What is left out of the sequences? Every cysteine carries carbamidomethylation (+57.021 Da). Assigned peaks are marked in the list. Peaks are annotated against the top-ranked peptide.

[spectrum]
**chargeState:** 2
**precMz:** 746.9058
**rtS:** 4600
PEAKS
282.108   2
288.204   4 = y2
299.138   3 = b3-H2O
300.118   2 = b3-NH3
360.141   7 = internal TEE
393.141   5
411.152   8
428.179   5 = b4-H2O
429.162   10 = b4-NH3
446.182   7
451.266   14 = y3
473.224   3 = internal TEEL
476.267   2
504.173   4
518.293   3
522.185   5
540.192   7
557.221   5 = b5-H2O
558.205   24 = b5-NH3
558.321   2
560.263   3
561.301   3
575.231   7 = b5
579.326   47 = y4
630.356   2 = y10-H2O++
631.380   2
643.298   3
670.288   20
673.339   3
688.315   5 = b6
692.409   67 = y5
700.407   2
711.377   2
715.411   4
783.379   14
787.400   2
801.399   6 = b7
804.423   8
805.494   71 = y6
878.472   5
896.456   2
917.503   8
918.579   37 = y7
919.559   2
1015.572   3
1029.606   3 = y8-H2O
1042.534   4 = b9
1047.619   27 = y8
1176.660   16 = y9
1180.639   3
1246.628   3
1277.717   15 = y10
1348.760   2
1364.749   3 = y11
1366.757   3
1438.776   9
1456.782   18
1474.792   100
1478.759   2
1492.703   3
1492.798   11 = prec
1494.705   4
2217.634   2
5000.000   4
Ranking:
1. QSTEELLIQYLR: 0.99
Mods: none
Molecular formula: C66H109N17O22
Mass error: +2.5 ppm
Share of listed intensity explained: 58%

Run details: organism=Adineta vaga. Conditions of this sample: material: whole animal soluble protein extract. Proteolysis: trypsin. Spectrometer: timsTOF Pro.